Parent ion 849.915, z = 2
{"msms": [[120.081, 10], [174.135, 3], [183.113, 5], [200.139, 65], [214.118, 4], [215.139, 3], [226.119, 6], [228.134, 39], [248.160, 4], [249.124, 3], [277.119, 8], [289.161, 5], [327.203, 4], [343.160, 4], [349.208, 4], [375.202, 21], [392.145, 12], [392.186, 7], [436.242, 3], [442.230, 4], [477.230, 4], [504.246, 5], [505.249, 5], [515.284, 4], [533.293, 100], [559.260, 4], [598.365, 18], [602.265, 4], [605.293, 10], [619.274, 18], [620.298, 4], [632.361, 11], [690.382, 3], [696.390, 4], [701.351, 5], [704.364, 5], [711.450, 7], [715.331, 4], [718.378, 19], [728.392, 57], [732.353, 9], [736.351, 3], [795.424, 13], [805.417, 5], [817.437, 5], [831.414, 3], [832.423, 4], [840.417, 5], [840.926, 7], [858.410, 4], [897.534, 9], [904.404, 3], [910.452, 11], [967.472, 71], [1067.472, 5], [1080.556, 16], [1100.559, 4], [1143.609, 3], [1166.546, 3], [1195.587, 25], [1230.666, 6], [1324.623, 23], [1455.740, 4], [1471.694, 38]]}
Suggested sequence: NIFEDIGDYVPSTTK - very strong
Elemental formula: C76H115N17O27 | Matched intensity: 68% | Bond coverage: 12 of 14 | Residues the ladder does not order: N1-I2, T14-K15
Interpreted peaks: {"248.160": "y2 +TK", "349.208": "y3 +T", "436.242": "y4 +S", "533.293": "y5 +P", "632.361": "y6 +V", "795.424": "y7 +Y", "910.452": "y8 +D", "967.472": "y9 +G", "1080.556": "y10 +I", "1195.587": "y11 +D", "1324.623": "y12 +E", "1471.694": "y13 +F", "736.351": "y13^2", "228.134": "b2 +NI", "375.202": "b3 +F", "504.246": "b4 +E", "619.274": "b5 +D", "732.353": "b6 +I", "904.404": "b8 +GD", "1067.472": "b9 +Y", "1166.546": "b10 +V", "515.284": "y5-H2O", "715.331": "b6-NH3", "200.139": "a2", "704.364": "a6", "249.124": "internal FE-CO", "277.119": "internal FE", "392.145": "internal FED", "120.081": "Imm-F"}

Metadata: Fragmentation type: HCD. No biological sample was used; the peptides were synthesised.